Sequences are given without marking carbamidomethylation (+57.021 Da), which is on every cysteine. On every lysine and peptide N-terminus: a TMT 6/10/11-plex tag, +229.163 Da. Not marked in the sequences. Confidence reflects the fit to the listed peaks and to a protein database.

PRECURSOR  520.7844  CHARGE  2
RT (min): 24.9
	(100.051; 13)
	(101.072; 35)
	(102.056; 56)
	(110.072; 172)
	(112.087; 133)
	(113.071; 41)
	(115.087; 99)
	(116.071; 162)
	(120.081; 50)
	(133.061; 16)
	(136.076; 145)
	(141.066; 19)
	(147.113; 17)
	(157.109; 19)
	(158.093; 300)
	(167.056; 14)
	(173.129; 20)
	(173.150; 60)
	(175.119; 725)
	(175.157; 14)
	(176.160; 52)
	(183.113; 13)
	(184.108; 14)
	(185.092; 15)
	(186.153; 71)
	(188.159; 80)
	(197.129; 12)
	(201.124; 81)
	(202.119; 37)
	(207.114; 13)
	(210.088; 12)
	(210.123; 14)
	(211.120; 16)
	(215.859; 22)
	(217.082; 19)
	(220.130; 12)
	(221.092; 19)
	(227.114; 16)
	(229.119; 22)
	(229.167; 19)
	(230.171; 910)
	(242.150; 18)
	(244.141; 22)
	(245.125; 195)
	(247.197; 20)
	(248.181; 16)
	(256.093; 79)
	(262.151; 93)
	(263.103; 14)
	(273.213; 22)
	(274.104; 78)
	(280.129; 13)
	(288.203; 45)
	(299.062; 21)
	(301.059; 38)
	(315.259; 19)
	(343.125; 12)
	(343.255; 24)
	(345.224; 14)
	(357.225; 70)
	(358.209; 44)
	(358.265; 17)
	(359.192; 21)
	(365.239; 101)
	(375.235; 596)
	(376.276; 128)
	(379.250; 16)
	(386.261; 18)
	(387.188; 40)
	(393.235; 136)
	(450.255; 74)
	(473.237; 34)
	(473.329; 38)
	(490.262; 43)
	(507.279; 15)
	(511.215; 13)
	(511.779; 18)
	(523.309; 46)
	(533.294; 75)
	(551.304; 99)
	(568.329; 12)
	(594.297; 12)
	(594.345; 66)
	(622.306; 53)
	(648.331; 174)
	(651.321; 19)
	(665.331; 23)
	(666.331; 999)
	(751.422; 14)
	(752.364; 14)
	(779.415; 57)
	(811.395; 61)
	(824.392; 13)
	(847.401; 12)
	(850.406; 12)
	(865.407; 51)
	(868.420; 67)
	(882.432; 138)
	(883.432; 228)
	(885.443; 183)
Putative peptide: YGTDLSR - 99%
Calculated mass: 1039.5501 Da
Share of listed intensity explained: 67%
Source protein: Sodium/potassium-transporting ATPase subunit alpha-1 (Atp1a1, Q8VDN2)
Position in protein: 55-61
Organism: Mus musculus
Neutral mass: 1039.554 Da
Annotation: {"b4": 666.331, "intact tag": 230.171, "y1": 175.119, "y3": 375.235, "y1-NH3": 158.093, "y2-NH3": 245.125, "y6": 648.331, "Y immonium": 136.076, "b1": 393.235, "R-NH3 immonium": 112.087, "a1": 365.239, "b3": 551.304, "y2": 262.151, "LS internal": 201.124, "GTD-H2O internal": 256.093, "GTD internal": 274.104, "b3-H2O": 533.294, "b2": 450.255, "y3-H2O": 357.225, "b5": 779.415, "a3": 523.309, "y3-NH3": 358.209, "y4": 490.262, "GTDL internal": 387.188, "y4-NH3": 473.237, "y2-H2O": 244.141, "DL internal": 229.119, "LS-CO internal": 173.129, "y1-H2O": 157.109, "TD internal": 217.082, "precursor-H2O(2+)": 511.779, "a5": 751.422, "LS-H2O internal": 183.113}

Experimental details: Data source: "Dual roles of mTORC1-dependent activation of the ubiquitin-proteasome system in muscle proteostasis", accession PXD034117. This sample is of Mus musculus origin. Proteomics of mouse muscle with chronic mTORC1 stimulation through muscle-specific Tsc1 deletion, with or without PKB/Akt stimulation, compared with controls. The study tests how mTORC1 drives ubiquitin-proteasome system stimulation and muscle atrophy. Recorded for this sample: material: skeletal muscle. Enzyme used for proteolysis: trypsin. Instrument | Q Exactive HF.